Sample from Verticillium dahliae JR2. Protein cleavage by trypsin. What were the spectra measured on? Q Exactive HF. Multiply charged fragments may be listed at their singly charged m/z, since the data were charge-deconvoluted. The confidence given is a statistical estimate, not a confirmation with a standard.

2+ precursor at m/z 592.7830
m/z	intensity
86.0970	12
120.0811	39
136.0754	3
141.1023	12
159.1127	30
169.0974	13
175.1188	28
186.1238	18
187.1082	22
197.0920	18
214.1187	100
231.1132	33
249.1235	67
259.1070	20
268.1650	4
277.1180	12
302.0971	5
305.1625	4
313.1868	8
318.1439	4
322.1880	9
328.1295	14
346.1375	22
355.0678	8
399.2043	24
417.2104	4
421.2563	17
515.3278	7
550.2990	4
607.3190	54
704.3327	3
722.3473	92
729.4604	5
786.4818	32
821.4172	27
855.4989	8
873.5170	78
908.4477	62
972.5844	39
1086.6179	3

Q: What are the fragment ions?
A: 175.1188 y(1); 322.1880 y(2); 421.2563 y(3); 550.2990 y(4); 607.3190 y(5); 722.3473 y(6); 821.4172 y(7); 908.4477 y(8); 277.1180 b(2); 305.1625 y(2)-NH3; 704.3327 y(6)-H2O; 259.1070 b(2)-H2O; 346.1375 b(3)-H2O; 249.1235 a(2); 159.1127 int(SV-CO); 169.0974 int(SV-H2O); 187.1082 int(SV); 302.0971 int(DGE); 120.0811 immonium F

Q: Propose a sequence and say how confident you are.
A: EFSVDGEVFR
Match probability: 0.99
Other candidates: -